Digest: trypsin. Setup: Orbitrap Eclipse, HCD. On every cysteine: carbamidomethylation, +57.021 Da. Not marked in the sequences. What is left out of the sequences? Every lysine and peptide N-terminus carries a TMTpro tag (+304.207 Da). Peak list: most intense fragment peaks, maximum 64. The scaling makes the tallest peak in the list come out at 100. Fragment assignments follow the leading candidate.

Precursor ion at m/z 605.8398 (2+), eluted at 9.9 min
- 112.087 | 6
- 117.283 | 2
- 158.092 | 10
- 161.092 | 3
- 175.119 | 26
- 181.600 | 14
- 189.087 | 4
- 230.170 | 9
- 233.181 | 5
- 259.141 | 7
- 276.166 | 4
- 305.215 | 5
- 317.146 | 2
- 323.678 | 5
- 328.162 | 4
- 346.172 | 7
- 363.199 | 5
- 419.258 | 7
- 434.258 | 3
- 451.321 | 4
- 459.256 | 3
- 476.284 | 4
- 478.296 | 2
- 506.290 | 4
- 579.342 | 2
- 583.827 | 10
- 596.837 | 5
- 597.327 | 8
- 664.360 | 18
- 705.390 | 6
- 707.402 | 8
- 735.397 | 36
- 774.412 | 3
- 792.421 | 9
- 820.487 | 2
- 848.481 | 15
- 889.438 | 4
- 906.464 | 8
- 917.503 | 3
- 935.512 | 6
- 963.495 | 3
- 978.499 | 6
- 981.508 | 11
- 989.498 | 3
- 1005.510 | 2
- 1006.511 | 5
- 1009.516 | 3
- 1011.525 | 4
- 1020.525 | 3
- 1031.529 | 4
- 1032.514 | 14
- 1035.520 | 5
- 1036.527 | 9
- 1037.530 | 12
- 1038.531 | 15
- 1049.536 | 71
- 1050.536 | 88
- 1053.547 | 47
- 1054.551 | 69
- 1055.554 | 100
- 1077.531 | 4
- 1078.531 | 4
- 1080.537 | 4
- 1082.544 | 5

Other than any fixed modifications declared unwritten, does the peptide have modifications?
No.

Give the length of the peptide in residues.
9 amino acid residues.

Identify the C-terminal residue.
R, that is, arginine.

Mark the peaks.
y1 +R at 175.119 | y2 +T at 276.166 | y3 +S at 363.199 | y4 +L at 476.284 | y7 +TGA at 705.390 | y8 +S at 792.421 | b1 +N at 419.258 | b2 +S at 506.290 | b4 +TG at 664.360 | b5 +A at 735.397 | b6 +L at 848.481 | b7 +S at 935.512 | y1-NH3 at 158.092 | y2-NH3 at 259.141 | y3-NH3 at 346.172 | y4-NH3 at 459.256 | y8-H2O at 774.412 | b7-H2O at 917.503 | a2 at 478.296 | a3 at 579.342 | a5 at 707.402 | a6 at 820.487 | p-H2O++ at 596.837 | p-NH3++ at 597.327 | internal-STGA at 317.146 | immonium R-NH3 at 112.087 | intact tag at 305.215

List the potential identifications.
* NSTGALSTR: 99%

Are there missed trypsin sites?
It has none.

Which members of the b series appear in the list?
b1, b2, b4, b5, b6 and b7.

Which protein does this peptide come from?
Phosphatidylcholine translocator ABCB4 (Abcb4, P21440), residues 805 to 813.